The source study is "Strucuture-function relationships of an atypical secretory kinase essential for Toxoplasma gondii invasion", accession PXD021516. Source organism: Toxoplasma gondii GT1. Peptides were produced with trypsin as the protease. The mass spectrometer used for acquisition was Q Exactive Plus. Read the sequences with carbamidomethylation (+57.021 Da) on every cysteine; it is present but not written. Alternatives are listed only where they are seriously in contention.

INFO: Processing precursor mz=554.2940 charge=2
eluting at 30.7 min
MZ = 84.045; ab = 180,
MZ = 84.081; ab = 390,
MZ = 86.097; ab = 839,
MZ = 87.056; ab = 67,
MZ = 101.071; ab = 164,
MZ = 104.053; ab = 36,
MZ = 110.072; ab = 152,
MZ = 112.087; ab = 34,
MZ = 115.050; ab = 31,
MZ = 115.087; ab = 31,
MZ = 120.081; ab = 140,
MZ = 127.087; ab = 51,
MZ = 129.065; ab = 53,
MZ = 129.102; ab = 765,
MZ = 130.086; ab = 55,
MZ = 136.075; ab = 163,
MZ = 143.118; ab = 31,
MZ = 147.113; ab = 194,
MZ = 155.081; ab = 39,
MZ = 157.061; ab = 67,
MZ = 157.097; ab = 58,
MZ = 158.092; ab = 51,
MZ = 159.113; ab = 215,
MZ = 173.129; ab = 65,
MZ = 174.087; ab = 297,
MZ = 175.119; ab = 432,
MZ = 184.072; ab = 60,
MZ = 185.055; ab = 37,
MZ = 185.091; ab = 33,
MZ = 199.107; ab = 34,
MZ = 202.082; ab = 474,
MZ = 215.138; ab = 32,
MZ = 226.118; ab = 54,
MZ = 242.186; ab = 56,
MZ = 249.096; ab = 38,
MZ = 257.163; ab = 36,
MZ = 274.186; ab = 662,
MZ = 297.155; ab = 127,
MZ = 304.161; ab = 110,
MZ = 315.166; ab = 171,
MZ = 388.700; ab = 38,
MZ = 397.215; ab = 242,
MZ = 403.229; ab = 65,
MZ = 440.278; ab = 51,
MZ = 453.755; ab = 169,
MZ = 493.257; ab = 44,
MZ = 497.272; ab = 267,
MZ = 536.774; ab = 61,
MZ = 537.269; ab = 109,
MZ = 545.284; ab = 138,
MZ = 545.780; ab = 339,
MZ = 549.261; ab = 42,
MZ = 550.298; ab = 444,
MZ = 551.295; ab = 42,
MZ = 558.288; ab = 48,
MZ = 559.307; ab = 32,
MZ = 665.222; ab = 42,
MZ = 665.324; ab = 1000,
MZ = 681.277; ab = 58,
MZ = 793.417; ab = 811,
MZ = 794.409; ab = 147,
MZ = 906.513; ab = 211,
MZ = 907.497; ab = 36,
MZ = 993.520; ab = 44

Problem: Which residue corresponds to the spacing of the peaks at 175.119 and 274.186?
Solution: The residue matching the gap of 99.067 is valine (V), residue mass 99.068.

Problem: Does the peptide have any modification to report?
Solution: Modifications to report: none.

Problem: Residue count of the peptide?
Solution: A total of 9 residues.

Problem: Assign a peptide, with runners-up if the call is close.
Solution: NSLKDFEVR (0.99)

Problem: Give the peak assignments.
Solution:
Imm-E-H2O 84.045
Imm-K-NH3 84.081
Imm-L/I 86.097
a1 87.056
Imm-R-NH3 112.087
Imm-F 120.081
y1-NH3 158.092
a2 174.087
y1 175.119
b2-H2O 184.072
b2-NH3 185.055
b2 202.082
internal LK 242.186
y2-NH3 257.163
y2 274.186
b3-H2O 297.155
b3 315.166
y6-NH3²⁺ 388.700
y6²⁺ 397.215
y3 403.229
y7²⁺ 453.755
y8²⁺ 497.272
precursor-H2O²⁺ 545.284
precursor-NH3²⁺ 545.780
y4 550.298
b5 558.288
y5 665.324
y6 793.417
y7 906.513

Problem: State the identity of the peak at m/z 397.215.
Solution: m/z 397.215, ion y6²⁺, the last 6 residues (KDFEVR), charge 2+.

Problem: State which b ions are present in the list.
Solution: b2, b3 and b5.